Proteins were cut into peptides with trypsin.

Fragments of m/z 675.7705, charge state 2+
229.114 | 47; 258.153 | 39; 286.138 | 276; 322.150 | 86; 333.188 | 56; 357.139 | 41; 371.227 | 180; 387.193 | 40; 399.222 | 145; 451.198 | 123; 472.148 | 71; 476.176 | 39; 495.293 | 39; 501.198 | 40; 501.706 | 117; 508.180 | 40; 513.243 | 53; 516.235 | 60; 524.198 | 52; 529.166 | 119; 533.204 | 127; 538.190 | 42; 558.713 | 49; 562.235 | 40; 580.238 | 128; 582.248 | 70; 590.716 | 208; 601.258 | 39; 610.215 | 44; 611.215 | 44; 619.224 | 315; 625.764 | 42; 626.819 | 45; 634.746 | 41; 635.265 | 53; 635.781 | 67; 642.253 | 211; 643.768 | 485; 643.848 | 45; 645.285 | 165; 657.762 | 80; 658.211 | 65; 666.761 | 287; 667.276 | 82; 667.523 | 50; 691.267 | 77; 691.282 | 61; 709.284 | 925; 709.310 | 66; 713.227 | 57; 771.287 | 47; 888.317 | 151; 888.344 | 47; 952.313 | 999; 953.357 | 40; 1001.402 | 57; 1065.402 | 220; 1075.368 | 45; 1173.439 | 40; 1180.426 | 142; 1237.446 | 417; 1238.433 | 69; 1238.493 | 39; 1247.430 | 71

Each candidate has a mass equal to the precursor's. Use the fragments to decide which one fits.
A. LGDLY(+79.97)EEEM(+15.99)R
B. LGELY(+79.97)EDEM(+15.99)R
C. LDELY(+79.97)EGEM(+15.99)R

Choose A, LGDLY(+79.97)EEEM(+15.99)R. The b and y ion matches total 15 for A, 6 for B and 5 for C.

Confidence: 0.99
Matched peaks:
286.138,b3
322.150,y2
371.227,a4
399.222,b4
451.198,y3
472.148,internal DLY(+79.97)
524.198,y7-H2O 2+
529.166,internal GDLY(+79.97)
533.204,y7 2+
558.713,y8-CH4SO 2+
562.235,y4-H2O
580.238,y4
590.716,y8 2+
610.215,y9-H2O 2+
619.224,y9 2+
642.253,b5
643.768,prec-CH4SO 2+
645.285,y5-CH4SO
666.761,prec-H2O 2+
691.267,y5-H2O
709.284,y5
771.287,b6
888.317,y6-CH4SO
952.313,y6
1001.402,y7-CH4SO
1065.402,y7
1180.426,y8
1237.446,y9